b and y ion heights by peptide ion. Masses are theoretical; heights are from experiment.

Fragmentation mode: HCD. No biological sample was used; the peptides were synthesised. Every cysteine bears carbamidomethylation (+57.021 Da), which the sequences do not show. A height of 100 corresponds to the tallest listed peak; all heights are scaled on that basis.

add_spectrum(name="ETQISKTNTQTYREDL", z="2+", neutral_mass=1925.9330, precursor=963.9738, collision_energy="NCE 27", data=[
    (359.156, 89, "b3"),
    (472.240, 22, "b4"),
    (532.273, 22, "y4"),
    (559.272, 11, "b5"),
    (684.841, 11, "y11 2+"),
    (695.336, 22, "y5"),
    (728.357, 33, "y12 2+"),
    (776.392, 22, "b13 2+"),
    (784.899, 33, "y13 2+"),
    (788.415, 11, "b7"),
    (796.384, 22, "y6"),
    (840.913, 22, "b14 2+"),
    (848.929, 22, "y14 2+"),
    (898.427, 78, "b15 2+"),
    (899.453, 44, "y15 2+"),
    (924.442, 22, "y7"),
    (1025.490, 22, "y8"),
    (1139.533, 44, "y9"),
    (1240.580, 100, "y10"),
    (1368.675, 33, "y11"),
    (1455.707, 100, "y12"),
    (1568.792, 22, "y13")
])

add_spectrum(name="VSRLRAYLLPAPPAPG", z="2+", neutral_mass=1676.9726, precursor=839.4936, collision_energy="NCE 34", data=[
    (173.092, 41, "y2"),
    (244.129, 2, "y3"),
    (341.182, 8, "y4"),
    (343.209, 4, "b3"),
    (438.235, 100, "y5"),
    (456.293, 1, "b4"),
    (480.293, 5, "b8 2+"),
    (536.835, 21, "b9 2+"),
    (585.361, 13, "b10 2+"),
    (606.325, 4, "y7"),
    (612.394, 4, "b5"),
    (620.880, 23, "b11 2+"),
    (669.406, 27, "b12 2+"),
    (717.933, 23, "b13 2+"),
    (719.409, 2, "y8"),
    (753.451, 30, "b14 2+"),
    (789.959, 1, "y15 2+"),
    (959.578, 4, "b8"),
    (1072.663, 11, "b9"),
    (1169.715, 3, "b10"),
    (1222.694, 3, "y12"),
    (1240.752, 22, "b11"),
    (1335.778, 2, "y13"),
    (1505.895, 3, "b14")
])

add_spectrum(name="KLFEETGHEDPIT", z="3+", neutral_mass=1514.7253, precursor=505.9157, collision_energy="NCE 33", data=[
    (120.066, 85, "y1"),
    (242.186, 6, "b2"),
    (389.255, 2, "b3"),
    (471.738, 8, "b8 2+"),
    (518.297, 1, "b4"),
    (536.259, 5, "b9 2+"),
    (593.772, 100, "b10 2+"),
    (642.299, 23, "b11 2+"),
    (647.340, 1, "b5"),
    (698.841, 2, "b12 2+"),
    (805.409, 2, "b7"),
    (942.468, 1, "b8"),
    (1186.537, 1, "b10")
])

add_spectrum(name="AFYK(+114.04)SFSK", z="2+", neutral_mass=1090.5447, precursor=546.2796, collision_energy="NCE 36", data=[
    (147.113, 35, "y1"),
    (219.113, 37, "b2"),
    (234.145, 44, "y2"),
    (381.213, 23, "y3"),
    (437.227, 10, "y6 2+"),
    (468.245, 99, "y4"),
    (510.761, 4, "y7 2+"),
    (710.383, 80, "y5"),
    (873.446, 100, "y6"),
    (1020.515, 10, "y7")
])

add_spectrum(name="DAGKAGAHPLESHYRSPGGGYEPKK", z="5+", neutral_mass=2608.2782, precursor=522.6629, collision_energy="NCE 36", data=[
    (147.113, 49, "y1"),
    (186.634, 18, "y3 2+"),
    (187.071, 27, "b2"),
    (244.093, 4, "b3"),
    (275.208, 22, "y2"),
    (332.687, 3, "y5 2+"),
    (354.675, 17, "b8 2+"),
    (361.198, 5, "y6 2+"),
    (372.188, 3, "b4"),
    (372.261, 100, "y3"),
    (389.708, 3, "y7 2+"),
    (403.201, 4, "b9 2+"),
    (443.225, 8, "b5"),
    (459.743, 4, "b10 2+"),
    (466.745, 3, "y9 2+"),
    (492.585, 4, "y13 3+"),
    (500.246, 6, "b6"),
    (501.303, 8, "y4"),
    (510.261, 4, "y10 2+"),
    (521.595, 8, "y14 3+"),
    (524.265, 7, "b11 2+"),
    (530.931, 2, "b15 3+"),
    (559.941, 3, "b16 3+"),
    (564.609, 4, "y15 3+"),
    (567.781, 2, "b12 2+"),
    (571.283, 17, "b7"),
    (588.312, 7, "y11 2+"),
    (592.292, 11, "b17 3+"),
    (602.304, 10, "y16 3+"),
    (611.299, 12, "b18 3+"),
    (630.306, 12, "b19 3+"),
    (634.655, 26, "y17 3+"),
    (636.310, 2, "b13 2+"),
    (649.314, 49, "b20 3+"),
    (664.366, 4, "y5"),
    (669.844, 17, "y12 2+"),
    (680.341, 12, "y18 3+"),
    (703.668, 5, "b21 3+"),
    (708.342, 27, "b8"),
    (717.842, 3, "b14 2+"),
    (721.388, 2, "y6"),
    (723.027, 3, "y20 3+"),
    (738.373, 6, "y13 2+"),
    (746.707, 13, "y21 3+"),
    (778.409, 2, "y7"),
    (781.889, 8, "y14 2+"),
    (835.431, 3, "y8"),
    (846.410, 11, "y15 2+"),
    (887.935, 3, "b17 2+"),
    (902.952, 5, "y16 2+"),
    (916.445, 3, "b18 2+"),
    (932.484, 2, "y9"),
    (951.479, 9, "y17 2+"),
    (973.467, 11, "b20 2+")
])

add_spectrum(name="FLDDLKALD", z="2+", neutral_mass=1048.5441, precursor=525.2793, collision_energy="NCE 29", data=[
    (134.045, 12, "y1"),
    (247.129, 4, "y2"),
    (261.160, 40, "b2"),
    (376.187, 6, "b3"),
    (446.261, 18, "y4"),
    (451.745, 1, "y8 2+"),
    (491.214, 6, "b4"),
    (559.345, 17, "y5"),
    (604.298, 3, "b5"),
    (674.372, 15, "y6"),
    (789.399, 100, "y7"),
    (803.430, 14, "b7"),
    (902.483, 19, "y8"),
    (916.514, 6, "b8")
])

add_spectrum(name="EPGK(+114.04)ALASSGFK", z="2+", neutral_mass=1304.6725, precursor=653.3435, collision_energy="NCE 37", data=[
    (147.113, 23, "y1"),
    (227.103, 1, "b2"),
    (294.181, 18, "y2"),
    (351.203, 21, "y3"),
    (438.235, 28, "y4"),
    (511.785, 4, "y9 2+"),
    (525.267, 46, "y5"),
    (526.262, 5, "b4"),
    (540.296, 2, "y10 2+"),
    (580.291, 1, "b11 2+"),
    (588.822, 11, "y11 2+"),
    (596.304, 64, "y6"),
    (597.299, 9, "b5"),
    (709.388, 54, "y7"),
    (710.383, 11, "b6"),
    (780.425, 100, "y8"),
    (781.420, 21, "b7"),
    (1022.563, 7, "y9"),
    (1079.584, 13, "y10")
])

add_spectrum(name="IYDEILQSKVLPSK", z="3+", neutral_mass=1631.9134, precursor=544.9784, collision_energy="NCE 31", data=[
    (147.113, 10, "y1"),
    (234.145, 8, "y2"),
    (277.155, 21, "b2"),
    (331.198, 73, "y3"),
    (379.742, 2, "y7 2+"),
    (392.182, 6, "b3"),
    (443.771, 4, "y8 2+"),
    (444.282, 15, "y4"),
    (500.314, 20, "y9 2+"),
    (521.224, 11, "b4"),
    (543.350, 6, "y5"),
    (556.856, 19, "y10 2+"),
    (621.377, 19, "y11 2+"),
    (634.308, 4, "b5"),
    (671.445, 5, "y6"),
    (678.890, 100, "y12 2+"),
    (758.477, 19, "y7"),
    (760.422, 63, "y13 2+"),
    (886.536, 18, "y8"),
    (999.620, 19, "y9"),
    (1112.704, 3, "y10"),
    (1189.646, 7, "b10")
])

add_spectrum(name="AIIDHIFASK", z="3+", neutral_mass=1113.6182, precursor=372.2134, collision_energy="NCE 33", data=[
    (147.113, 62, "y1"),
    (185.128, 23, "b2"),
    (234.145, 74, "y2"),
    (305.182, 44, "y3"),
    (332.195, 8, "b6 2+"),
    (351.700, 67, "y6 2+"),
    (409.214, 49, "y7 2+"),
    (452.250, 100, "y4"),
    (465.756, 20, "y8 2+"),
    (550.298, 5, "b5"),
    (565.334, 67, "y5"),
    (702.393, 27, "y6"),
    (817.420, 39, "y7")
])

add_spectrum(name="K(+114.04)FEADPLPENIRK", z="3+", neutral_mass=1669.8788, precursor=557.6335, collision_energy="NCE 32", data=[
    (353.164, 3, "b5 2+"),
    (378.722, 44, "y6 2+"),
    (390.214, 4, "b2"),
    (401.690, 5, "b6 2+"),
    (416.298, 1, "y3"),
    (483.790, 5, "y8 2+"),
    (519.256, 4, "b3"),
    (530.341, 9, "y4"),
    (590.293, 4, "b4"),
    (659.383, 8, "y5"),
    (705.320, 53, "b5"),
    (714.878, 1, "y12 2+"),
    (756.436, 100, "y6"),
    (802.373, 12, "b6"),
    (869.520, 2, "y7"),
    (915.457, 7, "b7"),
    (966.573, 3, "y8")
])

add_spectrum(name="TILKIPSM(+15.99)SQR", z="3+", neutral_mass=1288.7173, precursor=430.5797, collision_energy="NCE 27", data=[
    (175.119, 2, "y1"),
    (215.139, 23, "b2"),
    (303.178, 1, "y2"),
    (361.169, 16, "y6 2+"),
    (390.210, 7, "y3"),
    (417.711, 12, "y7 2+"),
    (481.758, 14, "y8 2+"),
    (537.245, 3, "y4"),
    (538.300, 46, "y9 2+"),
    (569.402, 2, "b5"),
    (594.842, 4, "y10 2+"),
    (624.277, 4, "y5"),
    (721.330, 100, "y6"),
    (834.414, 25, "y7"),
    (962.509, 1, "y8")
])

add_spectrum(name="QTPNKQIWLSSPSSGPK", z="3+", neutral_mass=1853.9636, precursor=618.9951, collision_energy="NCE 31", data=[
    (147.113, 2, "y1"),
    (230.114, 14, "b2"),
    (244.166, 5, "y2"),
    (286.656, 6, "y6 2+"),
    (301.187, 6, "y3"),
    (330.172, 2, "y7 2+"),
    (388.219, 8, "y4"),
    (475.251, 3, "y5"),
    (569.304, 2, "b5"),
    (572.304, 40, "y6"),
    (659.336, 25, "y7"),
    (697.363, 2, "b6"),
    (707.888, 5, "y13 2+"),
    (746.368, 100, "y8"),
    (764.910, 2, "y14 2+"),
    (810.447, 8, "b7"),
    (813.436, 26, "y15 2+"),
    (859.452, 51, "y9"),
    (863.960, 1, "y16 2+"),
    (996.526, 2, "b8"),
    (1045.531, 29, "y10"),
    (1158.615, 8, "y11"),
    (1286.674, 4, "y12")
])

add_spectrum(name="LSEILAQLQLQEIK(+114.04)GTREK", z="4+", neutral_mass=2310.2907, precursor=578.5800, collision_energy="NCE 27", data=[
    (147.113, 3, "y1"),
    (201.123, 14, "b2"),
    (330.166, 27, "b3"),
    (416.735, 4, "y6 2+"),
    (432.257, 4, "y3"),
    (439.249, 5, "y10 3+"),
    (443.250, 29, "b4"),
    (473.277, 6, "y7 2+"),
    (481.935, 2, "y11 3+"),
    (519.630, 8, "y12 3+"),
    (537.799, 12, "y8 2+"),
    (556.334, 28, "b5"),
    (562.316, 4, "y13 3+"),
    (585.995, 3, "y14 3+"),
    (590.326, 11, "y5"),
    (601.828, 37, "y9 2+"),
    (623.690, 5, "y15 3+"),
    (627.371, 16, "b6"),
    (658.370, 100, "y10 2+"),
    (661.385, 5, "y16 3+"),
    (704.399, 3, "y17 3+"),
    (722.399, 93, "y11 2+"),
    (755.430, 22, "b7"),
    (778.941, 91, "y12 2+"),
    (832.464, 8, "y6"),
    (842.971, 33, "y13 2+"),
    (868.514, 5, "b8"),
    (878.489, 46, "y14 2+"),
    (935.031, 30, "y15 2+"),
    (945.548, 6, "y7"),
    (991.573, 6, "y16 2+"),
    (996.572, 2, "b9"),
    (1074.590, 4, "y8"),
    (1202.649, 3, "y9"),
    (1315.733, 2, "y10")
])